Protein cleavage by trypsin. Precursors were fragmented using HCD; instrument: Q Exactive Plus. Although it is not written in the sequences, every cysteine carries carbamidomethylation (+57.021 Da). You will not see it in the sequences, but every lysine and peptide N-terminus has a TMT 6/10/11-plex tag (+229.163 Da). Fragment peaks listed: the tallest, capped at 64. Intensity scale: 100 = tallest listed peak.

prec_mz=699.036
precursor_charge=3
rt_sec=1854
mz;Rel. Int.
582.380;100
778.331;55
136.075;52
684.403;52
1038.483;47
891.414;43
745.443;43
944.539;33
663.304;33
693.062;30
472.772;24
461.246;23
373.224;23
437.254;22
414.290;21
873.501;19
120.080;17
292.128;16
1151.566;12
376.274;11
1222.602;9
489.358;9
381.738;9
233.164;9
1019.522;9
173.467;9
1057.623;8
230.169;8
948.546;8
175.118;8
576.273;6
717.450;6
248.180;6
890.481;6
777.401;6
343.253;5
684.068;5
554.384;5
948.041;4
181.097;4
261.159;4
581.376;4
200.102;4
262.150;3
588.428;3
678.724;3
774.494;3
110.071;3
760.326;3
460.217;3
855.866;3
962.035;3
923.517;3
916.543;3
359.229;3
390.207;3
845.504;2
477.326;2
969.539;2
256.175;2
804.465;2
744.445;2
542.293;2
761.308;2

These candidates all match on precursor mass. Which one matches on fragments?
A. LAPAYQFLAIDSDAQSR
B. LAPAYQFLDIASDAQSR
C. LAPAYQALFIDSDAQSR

C
Matches (b and y ions) = 14 for A, 12 for B and 18 for C.

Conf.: confident
Annotated peaks: 120.080: Imm-F; 136.075: Imm-Y; 175.118: y_1; 200.102: internal QA; 230.169: intact tag; 233.164: internal LF-CO; 261.159: internal LF; 262.150: y_2; 292.128: internal YQ; 343.253: b_1; 390.207: y_3; 414.290: b_2; 460.217: internal PAYQ; 461.246: y_4; 554.384: a_4; 576.273: y_5; 582.380: b_4; 663.304: y_6; 717.450: a_5; 745.443: b_5; 760.326: y_7-H2O; 761.308: y_7-NH3; 778.331: y_7; 845.504: a_6; 873.501: b_6; 891.414: y_8; 916.543: a_7; 944.539: b_7; 1038.483: y_9; 1057.623: b_8; 1151.566: y_10; 1222.602: y_11